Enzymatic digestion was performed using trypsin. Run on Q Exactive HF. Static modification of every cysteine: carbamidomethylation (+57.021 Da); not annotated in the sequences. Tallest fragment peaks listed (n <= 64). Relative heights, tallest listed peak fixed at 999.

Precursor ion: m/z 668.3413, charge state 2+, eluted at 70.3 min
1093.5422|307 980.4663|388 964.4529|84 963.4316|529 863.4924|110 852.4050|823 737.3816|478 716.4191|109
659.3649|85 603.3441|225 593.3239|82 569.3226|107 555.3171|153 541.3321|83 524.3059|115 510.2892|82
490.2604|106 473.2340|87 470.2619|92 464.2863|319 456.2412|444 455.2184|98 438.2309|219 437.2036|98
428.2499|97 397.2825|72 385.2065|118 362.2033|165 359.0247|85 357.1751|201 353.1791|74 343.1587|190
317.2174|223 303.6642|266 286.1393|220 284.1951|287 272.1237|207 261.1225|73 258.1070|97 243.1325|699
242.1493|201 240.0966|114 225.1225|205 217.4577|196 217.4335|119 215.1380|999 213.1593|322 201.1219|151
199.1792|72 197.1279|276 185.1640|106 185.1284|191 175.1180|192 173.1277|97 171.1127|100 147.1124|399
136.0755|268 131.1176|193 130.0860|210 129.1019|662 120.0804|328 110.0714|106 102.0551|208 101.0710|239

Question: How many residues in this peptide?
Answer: Residue count: 12.

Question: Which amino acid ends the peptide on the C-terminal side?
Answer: The residue is lysine (K).

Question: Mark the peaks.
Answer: 147.1124 -> y(1); 317.2174 -> y(3); 464.2863 -> y(4); 593.3239 -> y(5); 737.3816 -> y(7); 852.4050 -> y(8); 980.4663 -> y(9); 1093.5422 -> y(10); 243.1325 -> b(2); 129.1019 -> y(1)-H2O; 130.0860 -> y(1)-NH3; 963.4316 -> y(9)-NH3; 225.1225 -> b(2)-H2O; 102.0551 -> a(1); 215.1380 -> a(2); 171.1127 -> int(GI); 242.1493 -> int(LQ); 357.1751 -> int(LQD); 470.2619 -> int(LLQD); 101.0710 -> immonium Q; 120.0804 -> immonium F

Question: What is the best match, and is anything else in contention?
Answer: ELLQDGSEFGIK
Posterior probability: 99%
Next best: none found

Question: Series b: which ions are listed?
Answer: b2.

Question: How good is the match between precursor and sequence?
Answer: Calculation gives m/z 668.3432, hence an error of -2.8 ppm.

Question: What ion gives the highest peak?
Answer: m/z 215.1380 is a(2): the first 2 residues (EL), charge 1+, minus CO.